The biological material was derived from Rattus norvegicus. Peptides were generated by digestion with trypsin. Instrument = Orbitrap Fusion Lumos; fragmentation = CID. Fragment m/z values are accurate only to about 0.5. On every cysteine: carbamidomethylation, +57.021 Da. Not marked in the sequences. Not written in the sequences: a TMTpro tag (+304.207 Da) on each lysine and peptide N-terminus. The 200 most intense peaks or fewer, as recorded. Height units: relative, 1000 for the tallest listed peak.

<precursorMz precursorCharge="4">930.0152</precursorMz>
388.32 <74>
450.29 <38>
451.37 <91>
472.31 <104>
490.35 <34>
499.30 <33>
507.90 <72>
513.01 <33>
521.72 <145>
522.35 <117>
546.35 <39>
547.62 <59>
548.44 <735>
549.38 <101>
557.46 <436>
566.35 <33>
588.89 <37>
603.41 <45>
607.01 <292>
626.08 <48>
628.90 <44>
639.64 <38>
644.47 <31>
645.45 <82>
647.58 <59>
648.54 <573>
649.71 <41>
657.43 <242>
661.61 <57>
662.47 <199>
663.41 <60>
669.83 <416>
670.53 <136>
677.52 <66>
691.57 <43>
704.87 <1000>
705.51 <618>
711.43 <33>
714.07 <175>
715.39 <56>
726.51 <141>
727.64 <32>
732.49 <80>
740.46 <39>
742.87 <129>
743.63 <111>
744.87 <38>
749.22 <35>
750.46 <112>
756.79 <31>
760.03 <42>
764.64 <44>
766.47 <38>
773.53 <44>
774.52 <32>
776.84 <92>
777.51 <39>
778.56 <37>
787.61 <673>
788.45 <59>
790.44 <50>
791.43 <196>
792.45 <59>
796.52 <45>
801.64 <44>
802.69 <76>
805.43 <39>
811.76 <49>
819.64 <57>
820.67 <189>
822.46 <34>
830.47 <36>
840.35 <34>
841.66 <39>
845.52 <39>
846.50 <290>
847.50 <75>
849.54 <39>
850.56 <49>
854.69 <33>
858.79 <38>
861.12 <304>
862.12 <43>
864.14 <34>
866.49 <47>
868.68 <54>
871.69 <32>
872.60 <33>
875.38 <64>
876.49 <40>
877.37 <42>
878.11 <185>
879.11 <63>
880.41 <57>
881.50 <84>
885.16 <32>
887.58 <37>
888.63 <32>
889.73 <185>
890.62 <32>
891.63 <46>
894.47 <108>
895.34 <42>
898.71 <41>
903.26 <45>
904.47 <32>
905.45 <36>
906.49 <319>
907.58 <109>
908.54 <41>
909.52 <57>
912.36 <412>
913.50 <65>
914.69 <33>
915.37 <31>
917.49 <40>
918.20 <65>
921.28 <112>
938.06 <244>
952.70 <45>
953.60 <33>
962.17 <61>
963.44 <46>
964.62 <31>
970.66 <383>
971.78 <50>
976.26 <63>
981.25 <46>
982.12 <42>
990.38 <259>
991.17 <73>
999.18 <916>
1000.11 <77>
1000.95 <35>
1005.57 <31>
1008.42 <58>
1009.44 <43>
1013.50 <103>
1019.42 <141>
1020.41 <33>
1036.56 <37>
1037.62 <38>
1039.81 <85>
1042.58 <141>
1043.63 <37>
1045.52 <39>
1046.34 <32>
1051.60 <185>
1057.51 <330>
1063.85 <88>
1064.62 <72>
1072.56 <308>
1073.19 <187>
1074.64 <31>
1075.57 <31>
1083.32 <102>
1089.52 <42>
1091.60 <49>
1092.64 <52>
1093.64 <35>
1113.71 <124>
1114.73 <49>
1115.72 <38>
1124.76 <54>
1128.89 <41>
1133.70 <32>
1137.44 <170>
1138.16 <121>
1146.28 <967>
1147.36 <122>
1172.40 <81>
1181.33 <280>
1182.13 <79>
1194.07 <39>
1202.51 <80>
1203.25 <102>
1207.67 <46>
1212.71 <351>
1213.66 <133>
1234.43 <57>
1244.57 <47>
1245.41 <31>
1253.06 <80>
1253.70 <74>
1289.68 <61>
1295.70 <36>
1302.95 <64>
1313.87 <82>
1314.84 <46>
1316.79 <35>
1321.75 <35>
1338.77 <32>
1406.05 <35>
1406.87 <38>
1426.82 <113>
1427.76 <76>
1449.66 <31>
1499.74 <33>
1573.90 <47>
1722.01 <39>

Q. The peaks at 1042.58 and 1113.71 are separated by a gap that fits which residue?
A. With a residue mass of 71.04, alanine (A) matches the gap of 71.13.

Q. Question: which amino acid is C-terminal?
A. That is lysine (K).

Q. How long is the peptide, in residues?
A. The peptide is 27 residues long.

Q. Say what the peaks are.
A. 451.37 -> y1, 548.44 -> y2, 662.47 -> y3, 791.43 -> y4, 906.49 -> y5, 1338.77 -> y6, 669.83 -> y6++, 726.51 -> y7++, 820.67 -> y9++, 878.11 -> y10++, 970.66 -> y12++, 999.18 -> y13++, 1072.56 -> y14++, 1146.28 -> y15++, 1253.06 -> y17++, 490.35 -> b3, 603.41 -> b4, 732.49 -> b5, 846.50 -> b6, 1042.58 -> b8, 1113.71 -> b9, 557.46 -> b9++, 1212.71 -> b10, 607.01 -> b10++, 1313.87 -> b11, 657.43 -> b11++, 1426.82 -> b12, 714.07 -> b12++, 1573.90 -> b13, 787.61 -> b13++, 861.12 -> b14++, 889.73 -> b15++, 1039.81 -> b18++, 1083.32 -> b19++, 645.45 -> y3-NH3, 1181.33 -> b21-H2O++, 472.31 -> b3-H2O or b7++, 549.38 -> y2 isotope, 663.41 -> y3 isotope, 792.45 -> y4 isotope, 847.50 -> b6 isotope, 907.58 -> y5 isotope, 1043.63 -> b8 isotope, 1114.73 -> b9 isotope, 1213.66 -> b10 isotope, 1314.84 -> b11 isotope, 1427.76 -> b12 isotope

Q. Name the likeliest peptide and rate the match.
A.
1) GAGLENPVAVTIFFGANDSTLKDENPK (0.99)

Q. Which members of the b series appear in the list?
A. b3, b4, b5, b6, b8, b9, b10, b11, b12, b13, b14, b15, b18 and b19.

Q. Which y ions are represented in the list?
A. y1, y2, y3, y4, y5, y6, y7, y9, y10, y12, y13, y14, y15 and y17.

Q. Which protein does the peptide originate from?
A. Isoamyl acetate-hydrolyzing esterase 1 homolog (Iah1, Q711G3), residues 73 to 99.

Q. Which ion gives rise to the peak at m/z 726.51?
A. Ion: y7++. m/z: 726.51. Corresponds to the last 7 residues (LKDENPK), charge 2+.